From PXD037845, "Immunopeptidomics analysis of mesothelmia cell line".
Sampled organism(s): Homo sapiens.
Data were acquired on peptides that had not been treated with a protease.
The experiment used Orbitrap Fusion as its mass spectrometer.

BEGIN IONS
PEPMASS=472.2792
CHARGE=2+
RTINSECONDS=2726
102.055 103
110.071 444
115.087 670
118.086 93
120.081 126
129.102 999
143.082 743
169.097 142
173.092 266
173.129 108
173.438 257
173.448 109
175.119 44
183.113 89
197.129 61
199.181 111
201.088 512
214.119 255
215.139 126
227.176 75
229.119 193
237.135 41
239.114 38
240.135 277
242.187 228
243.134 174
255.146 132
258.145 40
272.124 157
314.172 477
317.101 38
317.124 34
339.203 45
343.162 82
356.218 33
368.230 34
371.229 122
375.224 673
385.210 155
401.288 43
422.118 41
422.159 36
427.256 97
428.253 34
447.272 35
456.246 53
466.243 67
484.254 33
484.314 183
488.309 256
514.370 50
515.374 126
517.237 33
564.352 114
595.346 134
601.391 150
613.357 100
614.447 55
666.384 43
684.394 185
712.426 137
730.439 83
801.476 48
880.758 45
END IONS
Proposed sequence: AAAELIKEV, almost certain, 99%
Molecular formula: C42H74N10O14
Monoisotopic mass: 942.5386 Da
Explained intensity: 46%
Bond coverage: 6 of 8
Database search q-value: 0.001
From protein: Beta-2-syntrophin (SNTB2, Q13425)
Protein's organism: Homo sapiens
Residues the ladder does not order: K7-E8
Ions assigned: immonium E = 102.055; a2 = 115.087; y1 = 118.086; b2 = 143.082; b3 = 214.119; y2-H2O = 229.119; internal-AAE = 272.124; internal-AEL = 314.172; b4 = 343.162; internal-ELI = 356.218; internal-IKE = 371.229; y3 = 375.224; internal-AAEL = 385.210; internal-AELI = 427.256; a5 = 428.253; b5 = 456.246; internal-ELIK = 484.314; y4 = 488.309; y5 = 601.391; y6-H2O = 712.426; y6 = 730.439; y7 = 801.476